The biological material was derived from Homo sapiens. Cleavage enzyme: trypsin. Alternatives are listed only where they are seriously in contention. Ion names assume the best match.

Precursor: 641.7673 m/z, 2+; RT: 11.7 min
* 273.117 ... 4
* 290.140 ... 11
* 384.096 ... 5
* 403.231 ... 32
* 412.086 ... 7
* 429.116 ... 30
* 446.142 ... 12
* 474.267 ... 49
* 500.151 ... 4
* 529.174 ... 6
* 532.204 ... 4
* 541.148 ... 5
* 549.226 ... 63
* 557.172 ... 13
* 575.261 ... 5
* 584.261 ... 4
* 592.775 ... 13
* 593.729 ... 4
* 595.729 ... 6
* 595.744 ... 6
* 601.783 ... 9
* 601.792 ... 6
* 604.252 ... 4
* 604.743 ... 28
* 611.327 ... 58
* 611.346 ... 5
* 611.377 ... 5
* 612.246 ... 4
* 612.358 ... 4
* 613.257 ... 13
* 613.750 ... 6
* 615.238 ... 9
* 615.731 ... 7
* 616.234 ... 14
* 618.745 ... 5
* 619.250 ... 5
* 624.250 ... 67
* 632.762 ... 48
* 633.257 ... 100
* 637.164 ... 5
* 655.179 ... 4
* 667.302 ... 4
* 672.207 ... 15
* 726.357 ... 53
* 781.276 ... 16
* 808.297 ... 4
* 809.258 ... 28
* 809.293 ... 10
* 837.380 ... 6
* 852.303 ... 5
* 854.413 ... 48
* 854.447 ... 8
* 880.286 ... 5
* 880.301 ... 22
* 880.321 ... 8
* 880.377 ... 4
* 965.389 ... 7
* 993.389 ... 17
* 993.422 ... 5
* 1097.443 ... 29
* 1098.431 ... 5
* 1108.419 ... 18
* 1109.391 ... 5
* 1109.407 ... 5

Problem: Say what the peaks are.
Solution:
633.26 → precursor-NH3(2+)
549.23 → y8(2+)
611.33 → y5
726.36 → y6
474.27 → y4
854.41 → y7
632.76 → precursor-H2O(2+)
403.23 → y3
429.12 → b3
1097.44 → y8
604.74 → y9-NH3(2+)
809.26 → b6
880.30 → b7
1108.42 → b9
993.39 → b8
672.21 → b5
592.78 → precursor-H3PO4(2+)
613.26 → y9(2+)
557.17 → b4
290.14 → y2
965.39 → a8
412.09 → b3-NH3
837.38 → y7-NH3
852.30 → a7
655.18 → b5-NH3
273.12 → y2-NH3
500.15 → int(QY(+79.97)Q)
604.25 → y9-H2O(2+)

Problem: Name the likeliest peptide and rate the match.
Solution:
- GQY(+79.97)QDHAIDR: confident, 99%

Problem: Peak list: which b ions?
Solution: b3, b4, b5, b6, b7, b8 and b9.

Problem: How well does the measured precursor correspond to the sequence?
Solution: The error is +4.8 ppm, given a calculated m/z of 641.7642.